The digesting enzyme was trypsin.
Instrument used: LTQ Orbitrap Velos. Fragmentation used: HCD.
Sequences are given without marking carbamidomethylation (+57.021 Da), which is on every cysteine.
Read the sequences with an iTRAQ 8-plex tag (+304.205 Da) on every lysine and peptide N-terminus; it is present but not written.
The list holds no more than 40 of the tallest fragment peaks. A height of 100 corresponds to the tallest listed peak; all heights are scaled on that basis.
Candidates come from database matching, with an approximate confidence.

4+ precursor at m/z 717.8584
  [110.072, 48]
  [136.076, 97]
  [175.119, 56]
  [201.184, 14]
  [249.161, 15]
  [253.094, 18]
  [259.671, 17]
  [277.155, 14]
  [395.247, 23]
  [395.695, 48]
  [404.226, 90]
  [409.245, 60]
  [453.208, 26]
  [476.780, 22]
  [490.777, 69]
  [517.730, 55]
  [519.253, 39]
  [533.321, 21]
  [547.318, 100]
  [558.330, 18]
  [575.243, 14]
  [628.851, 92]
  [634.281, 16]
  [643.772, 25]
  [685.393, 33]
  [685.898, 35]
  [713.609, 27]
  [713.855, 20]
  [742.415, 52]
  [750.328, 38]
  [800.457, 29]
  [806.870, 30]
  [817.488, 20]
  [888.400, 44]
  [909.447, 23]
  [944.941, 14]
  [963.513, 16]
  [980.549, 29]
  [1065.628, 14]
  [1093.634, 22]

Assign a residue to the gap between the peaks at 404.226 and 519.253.
Observed 115.027, residue mass 115.027, matched to aspartate (D).

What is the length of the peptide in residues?
Length: 21 residues.

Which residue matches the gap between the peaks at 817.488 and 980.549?
Taking the difference yields 163.061, in agreement with tyrosine (Y), residue mass 163.063.

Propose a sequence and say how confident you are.
GRGLEYLYLNVHDEDRDDQTR
Match probability: 0.99

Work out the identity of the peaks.
175.119 y1; 404.226 y3; 519.253 y4; 634.281 y5; 395.695 y6^2; 453.208 y7^2; 517.730 y8^2; 575.243 y9^2; 643.772 y10^2; 750.328 y12^2; 806.870 y13^2; 888.400 y14^2; 944.941 y15^2; 259.671 b2^2; 817.488 b5; 409.245 b5^2; 980.549 b6; 490.777 b6^2; 1093.634 b7; 547.318 b7^2; 628.851 b8^2; 685.393 b9^2; 742.415 b10^2; 558.330 b3-17; 800.457 b5-17; 963.513 b6-17; 1065.628 a7; 713.609 parent-17^4; 249.161 internal YL-28; 253.094 internal HD; 277.155 internal YL; 110.072 imm(H); 136.076 imm(Y); 685.898 b9^2 isotope; 713.855 parent-17^4 isotope

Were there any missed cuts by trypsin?
missed=2; after R2 and R16.

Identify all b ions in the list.
b2, b5, b6, b7, b8, b9 and b10.

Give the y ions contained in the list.
y1, y3, y4, y5, y6, y7, y8, y9, y10, y12, y13, y14 and y15.

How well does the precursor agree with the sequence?
We calculate m/z 717.8599, so the error is -2.1 ppm.